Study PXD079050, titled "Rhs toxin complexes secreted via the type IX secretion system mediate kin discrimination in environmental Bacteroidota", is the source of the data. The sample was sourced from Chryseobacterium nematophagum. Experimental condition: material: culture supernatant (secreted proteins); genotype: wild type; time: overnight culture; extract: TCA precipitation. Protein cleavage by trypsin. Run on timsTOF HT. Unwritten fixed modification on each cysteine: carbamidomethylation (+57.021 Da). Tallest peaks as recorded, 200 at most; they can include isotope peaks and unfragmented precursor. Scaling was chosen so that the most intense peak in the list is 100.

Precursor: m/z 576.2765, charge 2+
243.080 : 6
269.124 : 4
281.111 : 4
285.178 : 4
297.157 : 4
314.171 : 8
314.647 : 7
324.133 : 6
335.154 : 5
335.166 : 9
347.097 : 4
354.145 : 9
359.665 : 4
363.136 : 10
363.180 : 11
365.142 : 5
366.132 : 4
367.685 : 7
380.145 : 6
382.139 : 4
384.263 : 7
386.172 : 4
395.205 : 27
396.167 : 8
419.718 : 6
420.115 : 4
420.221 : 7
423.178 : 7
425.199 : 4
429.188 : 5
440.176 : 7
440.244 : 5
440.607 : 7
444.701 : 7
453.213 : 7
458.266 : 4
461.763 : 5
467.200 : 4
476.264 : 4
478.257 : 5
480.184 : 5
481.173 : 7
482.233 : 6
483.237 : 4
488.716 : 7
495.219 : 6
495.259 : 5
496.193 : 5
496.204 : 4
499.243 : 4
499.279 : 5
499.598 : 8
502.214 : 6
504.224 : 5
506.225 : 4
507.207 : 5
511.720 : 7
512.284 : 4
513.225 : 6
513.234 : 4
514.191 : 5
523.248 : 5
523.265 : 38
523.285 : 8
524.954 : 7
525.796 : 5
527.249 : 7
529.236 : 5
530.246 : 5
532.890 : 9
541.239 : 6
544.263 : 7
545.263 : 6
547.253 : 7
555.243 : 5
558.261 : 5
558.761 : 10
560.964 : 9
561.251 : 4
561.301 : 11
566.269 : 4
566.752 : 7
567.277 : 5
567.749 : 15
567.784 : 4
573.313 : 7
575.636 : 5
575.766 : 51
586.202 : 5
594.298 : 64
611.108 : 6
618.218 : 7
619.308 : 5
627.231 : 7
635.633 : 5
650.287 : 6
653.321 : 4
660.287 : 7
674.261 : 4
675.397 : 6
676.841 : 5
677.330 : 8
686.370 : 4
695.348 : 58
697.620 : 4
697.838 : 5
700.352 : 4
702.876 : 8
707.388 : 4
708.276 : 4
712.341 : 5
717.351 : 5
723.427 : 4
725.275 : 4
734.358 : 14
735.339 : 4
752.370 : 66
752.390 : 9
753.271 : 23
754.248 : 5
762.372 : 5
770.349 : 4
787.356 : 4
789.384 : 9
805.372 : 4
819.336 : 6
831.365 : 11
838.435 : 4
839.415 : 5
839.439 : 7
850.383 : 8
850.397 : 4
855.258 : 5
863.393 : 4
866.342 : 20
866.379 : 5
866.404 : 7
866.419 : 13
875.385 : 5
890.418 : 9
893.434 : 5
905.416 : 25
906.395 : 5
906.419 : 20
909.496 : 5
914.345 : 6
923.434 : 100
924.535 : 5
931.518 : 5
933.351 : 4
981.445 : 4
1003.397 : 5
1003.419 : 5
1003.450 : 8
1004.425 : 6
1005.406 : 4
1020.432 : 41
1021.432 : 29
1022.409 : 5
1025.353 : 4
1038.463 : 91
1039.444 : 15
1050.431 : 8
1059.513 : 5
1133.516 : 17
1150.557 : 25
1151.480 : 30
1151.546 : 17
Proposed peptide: IDGNGTAQYGR, 0.99
Theoretical neutral mass: 1150.5367 Da; Mass error: +1.5 ppm; Matched intensity: 36%; Cleavages seen: 8 of 10; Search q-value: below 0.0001; Residues whose order the peaks leave open: Y9-R11
Labelled peaks: y3 = 395.205 | y4 = 523.265 | y5 = 594.298 | y6 = 695.348 | y7 = 752.370 | y8 = 866.419 | y9 = 923.434 | y10 = 1038.463 | y6-H2O = 677.330 | y7-H2O = 734.358 | y7-NH3 = 735.339 | y7-H2O++ = 367.685 | y8-NH3++ = 425.199 | y9-H2O = 905.416 | y9-H2O++ = 453.213 | b5-NH3 = 440.176 | precursor-H2O++ = 567.277 | precursor = 1151.546 | precursor-H2O++ 13C = 567.784 | y9-H2O 13C = 906.419